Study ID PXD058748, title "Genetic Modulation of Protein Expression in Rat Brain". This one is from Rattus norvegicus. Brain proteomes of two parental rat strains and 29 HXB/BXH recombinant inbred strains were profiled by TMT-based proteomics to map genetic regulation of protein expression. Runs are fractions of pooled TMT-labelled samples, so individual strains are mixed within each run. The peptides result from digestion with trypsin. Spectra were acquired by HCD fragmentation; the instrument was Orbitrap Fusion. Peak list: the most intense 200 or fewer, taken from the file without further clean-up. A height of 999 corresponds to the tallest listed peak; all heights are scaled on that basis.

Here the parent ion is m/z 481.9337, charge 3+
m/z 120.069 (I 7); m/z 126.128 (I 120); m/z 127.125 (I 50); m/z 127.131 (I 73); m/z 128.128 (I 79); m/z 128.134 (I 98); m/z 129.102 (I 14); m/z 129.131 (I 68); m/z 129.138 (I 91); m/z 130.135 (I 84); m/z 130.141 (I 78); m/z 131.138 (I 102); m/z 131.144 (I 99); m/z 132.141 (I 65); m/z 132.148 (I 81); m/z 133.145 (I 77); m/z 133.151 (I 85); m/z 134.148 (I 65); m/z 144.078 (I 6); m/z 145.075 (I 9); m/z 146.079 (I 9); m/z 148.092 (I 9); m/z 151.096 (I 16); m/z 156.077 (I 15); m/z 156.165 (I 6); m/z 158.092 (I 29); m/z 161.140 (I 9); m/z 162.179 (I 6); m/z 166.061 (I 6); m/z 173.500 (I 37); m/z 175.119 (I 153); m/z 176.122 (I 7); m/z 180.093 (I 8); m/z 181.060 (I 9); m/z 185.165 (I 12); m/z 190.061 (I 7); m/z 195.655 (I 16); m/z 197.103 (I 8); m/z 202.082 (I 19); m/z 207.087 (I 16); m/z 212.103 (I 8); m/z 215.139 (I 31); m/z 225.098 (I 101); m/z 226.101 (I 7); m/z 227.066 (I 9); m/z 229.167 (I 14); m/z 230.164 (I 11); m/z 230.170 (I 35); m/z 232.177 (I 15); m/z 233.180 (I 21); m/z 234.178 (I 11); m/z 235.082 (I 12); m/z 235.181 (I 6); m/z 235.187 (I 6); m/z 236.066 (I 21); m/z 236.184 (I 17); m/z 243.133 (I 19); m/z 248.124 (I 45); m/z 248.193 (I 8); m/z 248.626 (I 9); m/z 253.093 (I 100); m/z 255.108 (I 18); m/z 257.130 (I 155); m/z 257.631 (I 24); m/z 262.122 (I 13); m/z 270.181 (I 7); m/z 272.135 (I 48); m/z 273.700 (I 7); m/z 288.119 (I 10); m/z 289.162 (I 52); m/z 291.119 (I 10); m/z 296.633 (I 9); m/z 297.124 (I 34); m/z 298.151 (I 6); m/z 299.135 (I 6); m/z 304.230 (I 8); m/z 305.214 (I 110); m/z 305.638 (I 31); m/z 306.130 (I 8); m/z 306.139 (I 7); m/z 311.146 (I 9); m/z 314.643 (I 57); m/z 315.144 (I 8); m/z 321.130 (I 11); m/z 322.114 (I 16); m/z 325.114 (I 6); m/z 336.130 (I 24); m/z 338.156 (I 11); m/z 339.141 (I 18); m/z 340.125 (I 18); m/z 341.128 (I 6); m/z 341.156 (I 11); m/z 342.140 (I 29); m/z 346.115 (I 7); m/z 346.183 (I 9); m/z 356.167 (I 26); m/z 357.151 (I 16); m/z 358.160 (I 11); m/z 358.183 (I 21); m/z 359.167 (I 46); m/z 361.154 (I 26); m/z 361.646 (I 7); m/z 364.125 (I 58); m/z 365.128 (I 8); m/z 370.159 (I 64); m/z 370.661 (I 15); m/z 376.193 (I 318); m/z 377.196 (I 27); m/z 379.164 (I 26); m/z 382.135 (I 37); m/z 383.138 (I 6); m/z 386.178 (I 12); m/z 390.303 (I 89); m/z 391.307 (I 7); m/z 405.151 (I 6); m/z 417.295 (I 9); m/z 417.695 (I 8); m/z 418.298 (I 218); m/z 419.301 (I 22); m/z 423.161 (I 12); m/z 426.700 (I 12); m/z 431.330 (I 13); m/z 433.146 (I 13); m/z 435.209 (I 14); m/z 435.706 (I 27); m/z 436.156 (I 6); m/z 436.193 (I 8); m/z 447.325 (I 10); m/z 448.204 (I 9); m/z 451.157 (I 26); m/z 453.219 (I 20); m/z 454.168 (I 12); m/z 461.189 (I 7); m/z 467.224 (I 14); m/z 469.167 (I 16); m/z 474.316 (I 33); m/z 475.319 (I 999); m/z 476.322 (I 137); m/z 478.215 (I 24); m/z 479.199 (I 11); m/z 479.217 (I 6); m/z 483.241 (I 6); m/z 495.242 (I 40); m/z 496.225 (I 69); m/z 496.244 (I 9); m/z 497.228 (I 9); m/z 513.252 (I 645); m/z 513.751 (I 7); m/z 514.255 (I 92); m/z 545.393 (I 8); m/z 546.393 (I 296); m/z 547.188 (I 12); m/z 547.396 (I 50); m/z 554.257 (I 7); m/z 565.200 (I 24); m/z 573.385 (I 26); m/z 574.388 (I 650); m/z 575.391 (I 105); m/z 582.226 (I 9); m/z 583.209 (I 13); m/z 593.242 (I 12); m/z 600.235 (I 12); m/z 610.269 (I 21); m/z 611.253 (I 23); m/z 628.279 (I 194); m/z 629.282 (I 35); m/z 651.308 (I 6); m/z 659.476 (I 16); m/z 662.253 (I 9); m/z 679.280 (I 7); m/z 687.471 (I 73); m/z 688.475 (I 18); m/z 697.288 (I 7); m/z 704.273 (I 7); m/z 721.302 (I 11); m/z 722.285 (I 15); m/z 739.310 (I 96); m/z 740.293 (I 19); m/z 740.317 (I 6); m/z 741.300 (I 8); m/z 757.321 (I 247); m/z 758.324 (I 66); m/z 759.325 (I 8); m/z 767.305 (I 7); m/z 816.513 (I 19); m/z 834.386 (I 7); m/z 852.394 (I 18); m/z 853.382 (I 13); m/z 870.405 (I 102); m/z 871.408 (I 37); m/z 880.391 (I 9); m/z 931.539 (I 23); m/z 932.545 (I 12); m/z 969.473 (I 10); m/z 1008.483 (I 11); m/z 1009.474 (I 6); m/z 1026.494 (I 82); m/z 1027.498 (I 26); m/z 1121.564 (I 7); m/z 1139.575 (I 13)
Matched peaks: 175.119 y1 +R, 289.162 y2 +N, 376.193 y3 +S, 513.252 y4 +H, 257.130 y4^2, 628.279 y5 +D, 314.643 y5^2, 757.321 y6 +E, 379.164 y6^2, 870.405 y7 +I, 435.706 y7^2, 969.473 y8 +V, 1026.494 y9 +G, 418.298 b1 +[TMTpro]-L, 475.319 b2 +G, 574.388 b3 +V, 687.471 b4 +I, 816.513 b5 +E, 931.539 b6 +D, 158.092 y1-NH3, 272.135 y2-NH3, 358.183 y3-H2O, 359.167 y3-NH3, 495.242 y4-H2O, 496.225 y4-NH3, 248.124 y4-H2O^2, 610.269 y5-H2O, 611.253 y5-NH3, 305.638 y5-H2O^2, 306.130 y5-NH3^2, 739.310 y6-H2O, 740.293 y6-NH3, 370.159 y6-H2O^2, 852.394 y7-H2O, 853.382 y7-NH3, 426.700 y7-H2O^2, 1008.483 y9-H2O, 390.303 a1, 447.325 a2, 546.393 a3, 659.476 a4, 197.103 internal-HS-CO, 202.082 internal-SN, 207.087 internal-HS-H2O, 215.139 internal-IE-CO, 225.098 internal-HS, 243.133 internal-IE, 253.093 internal-DH, 270.181 internal-GVI, 321.130 internal-HSN-H2O, 322.114 internal-DHS-H2O, 339.141 internal-HSN, 340.125 internal-DHS, 358.160 internal-IED, 364.125 internal-EDH-H2O, 382.135 internal-EDH, 454.168 internal-DHSN, 469.167 internal-EDHS, 305.214 whole tag, 126.128 reporter ion, 127.125 reporter ion, 127.131 reporter ion, 128.128 reporter ion, 128.134 reporter ion, 129.131 reporter ion, 129.138 reporter ion, 130.135 reporter ion, 130.141 reporter ion, 131.138 reporter ion, 131.144 reporter ion, 132.141 reporter ion, 132.148 reporter ion, 133.145 reporter ion, 133.151 reporter ion, 134.148 reporter ion, 176.122 y1 isotope, 226.101 internal-HS isotope, 248.626 y4-H2O^2 isotope, 257.631 y4^2 isotope, 306.139 y5-H2O^2 isotope, 315.144 y5^2 isotope, 341.128 internal-DHS isotope, 365.128 internal-EDH-H2O isotope, 370.661 y6-H2O^2 isotope, 377.196 y3 isotope, 383.138 internal-EDH isotope, 391.307 a1 isotope, 419.301 b1 isotope, 476.322 b2 isotope, 496.244 y4-H2O isotope, 497.228 y4-NH3 isotope, 514.255 y4 isotope, 547.396 a3 isotope, 575.391 b3 isotope, 629.282 y5 isotope, 688.475 b4 isotope, 740.317 y6-H2O isotope, 741.300 y6-NH3 isotope, 758.324 y6 isotope, 759.325 y6 2nd isotope, 871.408 y7 isotope, 932.545 b6 isotope, 1027.498 y9 isotope
Rank 1: [TMTpro]-LGVIEDHSNR (confidence 0.99)
Elemental formula: C55[13C]7H103N17[15N]2O20 | Explained intensity: 87% | Bonds covered: 9 of 9 | From protein: Endoplasmin (Hsp90b1, Q66HD0) | Protein positions: 494-503 | Order taken from the database: none